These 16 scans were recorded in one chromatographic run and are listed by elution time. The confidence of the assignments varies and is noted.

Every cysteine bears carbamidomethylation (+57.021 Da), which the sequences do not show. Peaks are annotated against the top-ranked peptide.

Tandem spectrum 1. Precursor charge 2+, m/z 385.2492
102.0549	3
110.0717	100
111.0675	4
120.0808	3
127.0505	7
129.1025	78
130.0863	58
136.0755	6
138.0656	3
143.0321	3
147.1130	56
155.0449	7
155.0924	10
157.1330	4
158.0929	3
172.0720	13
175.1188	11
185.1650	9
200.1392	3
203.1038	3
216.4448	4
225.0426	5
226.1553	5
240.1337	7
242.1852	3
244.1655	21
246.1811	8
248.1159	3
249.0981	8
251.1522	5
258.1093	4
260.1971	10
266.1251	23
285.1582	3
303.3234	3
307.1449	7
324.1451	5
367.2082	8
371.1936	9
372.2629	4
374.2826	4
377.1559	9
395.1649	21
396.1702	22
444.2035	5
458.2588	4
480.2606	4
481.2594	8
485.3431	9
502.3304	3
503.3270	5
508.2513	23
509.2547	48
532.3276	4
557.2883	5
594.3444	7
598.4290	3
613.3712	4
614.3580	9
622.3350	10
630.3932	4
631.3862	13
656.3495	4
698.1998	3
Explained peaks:
| m/z | ion |
|---|---|
| 129.1025 | y1-18 |
| 130.0863 | y1-17 |
| 147.1130 | y1 |
| 155.0449 | b2-17 |
| 172.0720 | b2 |
| 226.1553 | y2-18 |
| 244.1655 | y2 |
| 285.1582 | b3 |
| 372.2629 | y3 |
| 485.3431 | y4 |
| 598.4290 | y5 |
Peptide call: GNILKPK
Confidence: more likely than not
Not ruled out: none close
Neutral mass: 768.484 Da

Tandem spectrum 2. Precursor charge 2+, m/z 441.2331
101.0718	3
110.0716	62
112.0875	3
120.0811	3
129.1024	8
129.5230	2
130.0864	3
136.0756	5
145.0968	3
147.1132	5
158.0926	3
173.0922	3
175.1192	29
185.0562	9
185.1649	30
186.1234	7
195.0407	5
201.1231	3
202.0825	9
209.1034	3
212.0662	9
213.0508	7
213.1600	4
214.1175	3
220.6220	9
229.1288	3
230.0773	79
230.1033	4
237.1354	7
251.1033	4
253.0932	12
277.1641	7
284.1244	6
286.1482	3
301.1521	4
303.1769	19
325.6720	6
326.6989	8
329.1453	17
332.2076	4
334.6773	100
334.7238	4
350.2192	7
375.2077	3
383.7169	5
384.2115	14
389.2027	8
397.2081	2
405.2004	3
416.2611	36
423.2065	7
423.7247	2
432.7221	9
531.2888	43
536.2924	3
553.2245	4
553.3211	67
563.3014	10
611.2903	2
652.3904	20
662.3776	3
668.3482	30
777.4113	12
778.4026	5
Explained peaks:
| m/z | ion |
|---|---|
| 101.0718 | imm(Q) |
| 110.0716 | imm(H) |
| 112.0875 | imm(R-17) |
| 158.0926 | y1-17 |
| 175.1192 | y1 |
| 186.1234 | a2 |
| 214.1175 | b2 |
| 253.0932 | internal DH |
| 277.1641 | y4^2 |
| 301.1521 | a3 |
| 325.6720 | y5-18^2 |
| 329.1453 | b3 |
| 334.6773 | y5^2 |
| 375.2077 | y6-18^2 |
| 384.2115 | y6^2 |
| 416.2611 | y3 |
| 432.7221 | parent-17^2 |
| 536.2924 | y4-17 |
| 553.3211 | y4 |
| 668.3482 | y5 |
Peptide call: NVDHQLR
Confidence: about even
Not ruled out: none close
Neutral mass: 880.452 Da

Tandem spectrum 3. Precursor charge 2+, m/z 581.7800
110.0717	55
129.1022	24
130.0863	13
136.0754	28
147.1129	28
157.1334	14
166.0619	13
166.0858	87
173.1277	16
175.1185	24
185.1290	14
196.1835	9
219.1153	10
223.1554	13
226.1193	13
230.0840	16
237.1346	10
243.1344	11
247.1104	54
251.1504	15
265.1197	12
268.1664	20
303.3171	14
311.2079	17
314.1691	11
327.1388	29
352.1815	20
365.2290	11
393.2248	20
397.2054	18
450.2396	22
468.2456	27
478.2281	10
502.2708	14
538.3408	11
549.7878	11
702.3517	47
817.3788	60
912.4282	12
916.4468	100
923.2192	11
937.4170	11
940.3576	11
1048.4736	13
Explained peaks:
| m/z | ion |
|---|---|
| 175.1185 | y1 |
| 219.1153 | a2 |
| 247.1104 | b2 |
| 397.2054 | b4-64 |
| 468.2456 | b5-64 |
| 502.2708 | y4 |
| 702.3517 | y6 |
| 817.3788 | y7 |
| 916.4468 | y8 |
Peptide call: VM[+15.9949]VDAEQQAR
Confidence: highly likely
Not ruled out: none close
Error: +0.5 ppm
Explained intensity: 35%
Cleavages seen: 5 of 9
Neutral mass: 1161.545 Da

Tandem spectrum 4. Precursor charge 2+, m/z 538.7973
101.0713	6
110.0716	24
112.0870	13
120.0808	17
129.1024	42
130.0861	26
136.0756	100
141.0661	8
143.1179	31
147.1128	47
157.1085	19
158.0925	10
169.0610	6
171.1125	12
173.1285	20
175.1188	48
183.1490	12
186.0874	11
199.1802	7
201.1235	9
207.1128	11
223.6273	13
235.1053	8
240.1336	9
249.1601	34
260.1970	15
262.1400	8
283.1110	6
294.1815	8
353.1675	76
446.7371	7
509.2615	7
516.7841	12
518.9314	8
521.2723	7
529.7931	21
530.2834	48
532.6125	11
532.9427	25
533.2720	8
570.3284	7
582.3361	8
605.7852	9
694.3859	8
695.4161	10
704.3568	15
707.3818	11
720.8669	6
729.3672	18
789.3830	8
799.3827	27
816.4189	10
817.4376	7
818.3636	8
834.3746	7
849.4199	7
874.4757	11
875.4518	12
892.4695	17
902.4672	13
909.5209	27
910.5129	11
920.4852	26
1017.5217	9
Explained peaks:
| m/z | ion |
|---|---|
| 112.0870 | imm(R-17) |
| 120.0808 | imm(F) |
| 157.1085 | y1-18 |
| 158.0925 | y1-17 |
| 175.1188 | y1 |
| 529.7931 | parent-18^2 |
| 530.2834 | parent-17^2 |
| 694.3859 | y6 |
| 789.3830 | b7 |
| 874.4757 | a8 |
| 902.4672 | b8 |
| 920.4852 | y8 |
Peptide call: RPEFGTTLR
Confidence: more likely than not
Not ruled out: none close
Neutral mass: 1075.580 Da

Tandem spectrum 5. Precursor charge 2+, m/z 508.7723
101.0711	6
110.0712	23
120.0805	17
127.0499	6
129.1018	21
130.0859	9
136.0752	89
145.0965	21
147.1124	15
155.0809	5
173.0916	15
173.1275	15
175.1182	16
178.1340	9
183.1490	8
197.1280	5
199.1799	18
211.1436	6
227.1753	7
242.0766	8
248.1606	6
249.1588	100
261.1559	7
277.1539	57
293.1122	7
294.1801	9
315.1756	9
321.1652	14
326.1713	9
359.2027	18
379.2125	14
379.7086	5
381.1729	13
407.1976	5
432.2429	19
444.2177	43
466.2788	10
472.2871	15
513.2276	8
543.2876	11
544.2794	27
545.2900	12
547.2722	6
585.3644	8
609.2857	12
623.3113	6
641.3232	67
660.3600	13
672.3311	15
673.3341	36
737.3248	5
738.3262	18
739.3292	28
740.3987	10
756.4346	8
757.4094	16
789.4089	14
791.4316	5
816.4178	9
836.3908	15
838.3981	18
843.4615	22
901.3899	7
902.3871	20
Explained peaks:
| m/z | ion |
|---|---|
| 129.1018 | y1-18 |
| 130.0859 | y1-17 |
| 136.0752 | imm(Y) |
| 147.1124 | y1 |
| 249.1588 | a2 |
| 261.1559 | y2 |
| 277.1539 | b2 |
| 294.1801 | internal VPP |
| 321.1652 | y6^2 |
| 381.1729 | internal PPAD |
| 623.3113 | y6-18 |
| 641.3232 | y6 |
| 740.3987 | y7 |
Peptide call: LYVPPADNK
Confidence: more likely than not
Not ruled out: none close
Neutral mass: 1015.530 Da

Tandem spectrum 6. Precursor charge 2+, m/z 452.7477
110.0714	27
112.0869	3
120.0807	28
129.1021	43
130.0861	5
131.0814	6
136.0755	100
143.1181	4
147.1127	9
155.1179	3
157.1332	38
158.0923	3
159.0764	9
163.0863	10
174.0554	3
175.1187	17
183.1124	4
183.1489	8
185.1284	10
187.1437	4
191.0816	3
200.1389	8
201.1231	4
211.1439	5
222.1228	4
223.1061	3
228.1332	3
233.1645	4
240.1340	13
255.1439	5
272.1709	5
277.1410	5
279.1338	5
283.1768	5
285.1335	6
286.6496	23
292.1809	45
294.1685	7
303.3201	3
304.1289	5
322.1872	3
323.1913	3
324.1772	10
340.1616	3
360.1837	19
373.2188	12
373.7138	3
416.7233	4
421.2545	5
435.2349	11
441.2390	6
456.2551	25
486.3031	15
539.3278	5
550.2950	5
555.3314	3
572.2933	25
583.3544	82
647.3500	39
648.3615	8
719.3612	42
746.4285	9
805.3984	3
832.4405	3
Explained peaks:
| m/z | ion |
|---|---|
| 112.0869 | imm(R-17) |
| 131.0814 | a2 |
| 136.0755 | imm(Y) |
| 158.0923 | y1-17 |
| 159.0764 | b2 |
| 175.1187 | y1 |
| 255.1439 | y2-17 |
| 272.1709 | y2 |
| 283.1768 | y5-18^2 |
| 292.1809 | y5^2 |
| 304.1289 | b3-18 |
| 373.2188 | y3 |
| 373.7138 | y6^2 |
| 486.3031 | y4 |
| 583.3544 | y5 |
Peptide call: ASYPLTPR
Confidence: highly likely
Not ruled out: none close
Error: -0.6 ppm
Explained intensity: 38%
Cleavages seen: 6 of 7
Neutral mass: 903.481 Da

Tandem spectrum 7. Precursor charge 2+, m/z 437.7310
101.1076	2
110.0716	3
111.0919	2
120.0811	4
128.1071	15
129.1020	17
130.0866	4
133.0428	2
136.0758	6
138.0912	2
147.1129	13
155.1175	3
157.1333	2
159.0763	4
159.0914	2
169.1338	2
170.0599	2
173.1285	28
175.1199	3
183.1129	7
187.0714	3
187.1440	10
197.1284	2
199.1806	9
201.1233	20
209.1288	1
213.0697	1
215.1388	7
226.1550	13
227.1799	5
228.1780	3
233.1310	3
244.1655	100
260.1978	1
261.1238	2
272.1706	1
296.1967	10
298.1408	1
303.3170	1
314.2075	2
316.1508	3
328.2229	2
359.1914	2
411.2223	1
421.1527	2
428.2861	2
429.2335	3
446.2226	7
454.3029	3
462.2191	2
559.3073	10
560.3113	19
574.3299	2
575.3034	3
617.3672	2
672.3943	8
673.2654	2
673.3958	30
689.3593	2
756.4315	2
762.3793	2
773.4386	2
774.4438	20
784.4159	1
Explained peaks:
| m/z | ion |
|---|---|
| 101.1076 | imm(K) |
| 129.1020 | y1-18 |
| 130.0866 | y1-17 |
| 133.0428 | a1 |
| 136.0758 | imm(Y) |
| 147.1129 | y1 |
| 226.1550 | y2-18 |
| 244.1655 | y2 |
| 421.1527 | b3 |
| 454.3029 | y4 |
| 617.3672 | y5 |
Peptide call: CPYPLPK
Confidence: about even
Not ruled out: none close
Neutral mass: 873.447 Da
Likely also present: VTILSDPK, 2+, precursor 436.76. Ions: b2 201.1233, b3 314.2075, y3 359.1914, y4 446.2226, y5 559.3073, y6 672.3943, y7 773.4386

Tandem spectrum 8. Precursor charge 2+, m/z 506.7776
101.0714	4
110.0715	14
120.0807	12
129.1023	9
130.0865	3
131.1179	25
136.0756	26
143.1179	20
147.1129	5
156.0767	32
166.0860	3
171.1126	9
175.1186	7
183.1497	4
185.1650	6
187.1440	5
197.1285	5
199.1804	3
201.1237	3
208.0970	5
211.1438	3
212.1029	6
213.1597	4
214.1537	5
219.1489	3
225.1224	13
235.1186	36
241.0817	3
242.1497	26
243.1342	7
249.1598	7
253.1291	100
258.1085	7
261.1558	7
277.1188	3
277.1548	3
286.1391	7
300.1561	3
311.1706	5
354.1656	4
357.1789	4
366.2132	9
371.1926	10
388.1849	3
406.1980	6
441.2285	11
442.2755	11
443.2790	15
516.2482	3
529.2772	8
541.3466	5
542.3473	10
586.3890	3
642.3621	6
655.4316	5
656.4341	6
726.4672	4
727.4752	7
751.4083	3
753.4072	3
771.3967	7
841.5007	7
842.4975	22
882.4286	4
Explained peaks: -
Peptide call: unidentified
Neutral mass: 1011.541 Da

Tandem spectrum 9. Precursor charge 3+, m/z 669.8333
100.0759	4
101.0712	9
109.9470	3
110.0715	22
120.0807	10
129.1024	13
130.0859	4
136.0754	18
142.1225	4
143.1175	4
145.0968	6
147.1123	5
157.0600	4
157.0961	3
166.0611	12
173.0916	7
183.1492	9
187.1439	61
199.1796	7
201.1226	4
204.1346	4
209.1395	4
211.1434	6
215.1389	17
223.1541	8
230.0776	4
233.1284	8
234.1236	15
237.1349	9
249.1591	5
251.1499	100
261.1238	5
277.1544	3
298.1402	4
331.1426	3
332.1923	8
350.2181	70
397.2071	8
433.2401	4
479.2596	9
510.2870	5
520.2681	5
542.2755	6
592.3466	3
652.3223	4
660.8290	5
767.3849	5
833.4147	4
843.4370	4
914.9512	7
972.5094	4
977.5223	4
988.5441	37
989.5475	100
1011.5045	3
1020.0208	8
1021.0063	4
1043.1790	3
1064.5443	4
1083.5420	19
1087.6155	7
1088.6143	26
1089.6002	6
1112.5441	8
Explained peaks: -
Peptide call: no reliable match
Neutral mass: 2006.478 Da

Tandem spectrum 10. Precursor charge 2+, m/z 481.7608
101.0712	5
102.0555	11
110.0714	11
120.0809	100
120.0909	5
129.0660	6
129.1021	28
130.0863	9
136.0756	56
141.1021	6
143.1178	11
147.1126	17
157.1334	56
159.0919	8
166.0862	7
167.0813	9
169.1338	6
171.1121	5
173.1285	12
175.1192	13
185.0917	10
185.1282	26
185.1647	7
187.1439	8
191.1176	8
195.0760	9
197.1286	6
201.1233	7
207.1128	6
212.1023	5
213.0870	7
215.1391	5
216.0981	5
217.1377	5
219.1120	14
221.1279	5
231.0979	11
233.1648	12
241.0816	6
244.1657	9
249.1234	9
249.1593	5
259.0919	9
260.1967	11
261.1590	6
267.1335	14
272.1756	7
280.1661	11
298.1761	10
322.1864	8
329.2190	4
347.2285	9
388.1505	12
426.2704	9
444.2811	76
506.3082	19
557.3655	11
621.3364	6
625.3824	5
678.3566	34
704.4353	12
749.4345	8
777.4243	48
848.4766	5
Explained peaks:
| m/z | ion |
|---|---|
| 102.0555 | a1 |
| 120.0809 | imm(F) |
| 129.1021 | y1-18 |
| 130.0863 | y1-17 |
| 147.1126 | y1 |
| 231.0979 | a2 |
| 241.0816 | b2-18 |
| 259.0919 | b2 |
| 260.1967 | y2 |
| 280.1661 | internal LPS-18 |
| 298.1761 | internal LPS |
| 329.2190 | y3-18 |
| 347.2285 | y3 |
| 388.1505 | b3-18 |
| 426.2704 | y4-18 |
| 444.2811 | y4 |
| 557.3655 | y5 |
| 704.4353 | y6 |
Peptide call: EEFLPSLK
Confidence: almost certain
Not ruled out: none close
Error: -5.2 ppm
Explained intensity: 40%
Cleavages seen: 6 of 7
Neutral mass: 961.507 Da

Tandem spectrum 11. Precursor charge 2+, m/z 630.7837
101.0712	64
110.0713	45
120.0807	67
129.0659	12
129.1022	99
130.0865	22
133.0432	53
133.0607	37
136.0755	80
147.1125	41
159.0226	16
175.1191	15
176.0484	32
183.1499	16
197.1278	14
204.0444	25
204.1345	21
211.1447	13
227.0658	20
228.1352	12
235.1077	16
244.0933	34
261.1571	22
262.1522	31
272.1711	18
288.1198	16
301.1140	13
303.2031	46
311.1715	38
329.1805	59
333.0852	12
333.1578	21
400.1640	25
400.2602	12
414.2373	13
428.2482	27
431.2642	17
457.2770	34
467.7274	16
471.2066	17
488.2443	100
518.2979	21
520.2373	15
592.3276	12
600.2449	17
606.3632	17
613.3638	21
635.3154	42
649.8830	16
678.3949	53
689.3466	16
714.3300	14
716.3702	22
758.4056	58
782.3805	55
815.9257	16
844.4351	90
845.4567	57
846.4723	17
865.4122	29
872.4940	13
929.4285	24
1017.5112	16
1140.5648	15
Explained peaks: -
Peptide call: none found
Neutral mass: 1259.553 Da

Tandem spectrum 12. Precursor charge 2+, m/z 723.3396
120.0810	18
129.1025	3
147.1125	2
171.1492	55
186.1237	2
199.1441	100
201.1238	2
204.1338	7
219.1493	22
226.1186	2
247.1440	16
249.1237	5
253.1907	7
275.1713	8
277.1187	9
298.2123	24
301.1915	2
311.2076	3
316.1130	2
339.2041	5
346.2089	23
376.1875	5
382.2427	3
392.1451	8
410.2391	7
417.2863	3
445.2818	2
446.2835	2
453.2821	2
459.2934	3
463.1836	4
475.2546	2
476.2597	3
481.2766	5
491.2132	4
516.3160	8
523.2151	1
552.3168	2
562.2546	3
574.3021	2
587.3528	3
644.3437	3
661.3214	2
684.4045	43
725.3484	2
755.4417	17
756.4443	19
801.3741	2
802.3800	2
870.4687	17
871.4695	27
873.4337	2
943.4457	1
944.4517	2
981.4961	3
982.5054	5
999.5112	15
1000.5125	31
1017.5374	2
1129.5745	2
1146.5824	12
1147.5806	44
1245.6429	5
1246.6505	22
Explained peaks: -
Peptide call: none found
Neutral mass: 1444.665 Da

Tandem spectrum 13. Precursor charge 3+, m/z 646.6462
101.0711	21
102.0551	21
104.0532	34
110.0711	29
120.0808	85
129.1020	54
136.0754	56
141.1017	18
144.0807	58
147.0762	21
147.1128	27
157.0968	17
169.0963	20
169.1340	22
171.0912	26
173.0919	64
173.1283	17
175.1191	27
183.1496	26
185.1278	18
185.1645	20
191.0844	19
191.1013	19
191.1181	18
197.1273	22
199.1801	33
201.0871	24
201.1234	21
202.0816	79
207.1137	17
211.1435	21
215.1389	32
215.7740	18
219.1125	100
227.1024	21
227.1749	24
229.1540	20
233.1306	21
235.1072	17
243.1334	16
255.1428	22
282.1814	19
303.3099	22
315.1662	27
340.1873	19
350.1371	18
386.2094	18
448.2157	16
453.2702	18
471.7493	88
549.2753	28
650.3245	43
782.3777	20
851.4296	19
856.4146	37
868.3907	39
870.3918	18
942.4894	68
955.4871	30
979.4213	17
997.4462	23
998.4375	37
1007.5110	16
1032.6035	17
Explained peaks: -
Peptide call: not identified
Neutral mass: 1936.917 Da

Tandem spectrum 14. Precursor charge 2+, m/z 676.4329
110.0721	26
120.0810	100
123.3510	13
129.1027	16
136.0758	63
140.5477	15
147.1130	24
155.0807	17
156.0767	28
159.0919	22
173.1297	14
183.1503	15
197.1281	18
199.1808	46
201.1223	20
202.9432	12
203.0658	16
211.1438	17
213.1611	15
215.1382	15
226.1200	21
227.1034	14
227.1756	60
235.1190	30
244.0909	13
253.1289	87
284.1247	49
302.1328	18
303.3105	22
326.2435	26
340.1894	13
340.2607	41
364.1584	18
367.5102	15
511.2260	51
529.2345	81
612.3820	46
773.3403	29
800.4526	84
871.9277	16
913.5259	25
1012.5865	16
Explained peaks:
| m/z | ion |
|---|---|
| 129.1027 | y1-18 |
| 147.1130 | y1 |
| 199.1808 | a2 |
| 227.1756 | b2 |
| 326.2435 | internal LLV |
| 340.1894 | internal PIE |
| 340.2607 | b3 |
| 800.4526 | y7 |
Peptide call: LLLVLPIESNLK
Confidence: more likely than not
Not ruled out: none close
Neutral mass: 1350.851 Da

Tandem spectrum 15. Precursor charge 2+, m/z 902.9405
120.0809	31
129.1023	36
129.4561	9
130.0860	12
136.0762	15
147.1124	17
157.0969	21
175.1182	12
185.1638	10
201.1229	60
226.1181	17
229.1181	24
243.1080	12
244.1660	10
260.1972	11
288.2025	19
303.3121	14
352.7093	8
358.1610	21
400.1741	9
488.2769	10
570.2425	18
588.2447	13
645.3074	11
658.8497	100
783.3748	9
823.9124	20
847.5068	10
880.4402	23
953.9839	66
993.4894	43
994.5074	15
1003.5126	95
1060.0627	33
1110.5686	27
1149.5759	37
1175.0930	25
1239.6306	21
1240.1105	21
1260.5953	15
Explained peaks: -
Peptide call: no reliable match
Neutral mass: 1803.866 Da

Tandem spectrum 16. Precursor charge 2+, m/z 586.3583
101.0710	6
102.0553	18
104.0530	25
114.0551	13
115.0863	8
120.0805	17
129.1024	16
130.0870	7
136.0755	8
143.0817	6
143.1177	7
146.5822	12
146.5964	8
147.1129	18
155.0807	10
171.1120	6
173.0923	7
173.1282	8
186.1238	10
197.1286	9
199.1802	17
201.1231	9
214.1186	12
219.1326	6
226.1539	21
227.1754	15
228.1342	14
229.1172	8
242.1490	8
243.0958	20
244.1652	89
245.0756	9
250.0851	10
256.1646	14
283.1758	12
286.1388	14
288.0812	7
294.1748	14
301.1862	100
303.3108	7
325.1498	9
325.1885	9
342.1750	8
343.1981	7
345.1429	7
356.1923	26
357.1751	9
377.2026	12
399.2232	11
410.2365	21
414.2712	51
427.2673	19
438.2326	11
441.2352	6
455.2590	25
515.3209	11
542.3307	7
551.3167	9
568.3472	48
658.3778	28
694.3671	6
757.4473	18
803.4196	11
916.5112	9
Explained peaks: -
Peptide call: unknown
Neutral mass: 1170.702 Da

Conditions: Proteins were subjected to digestion with trypsin. Fragmentation: HCD.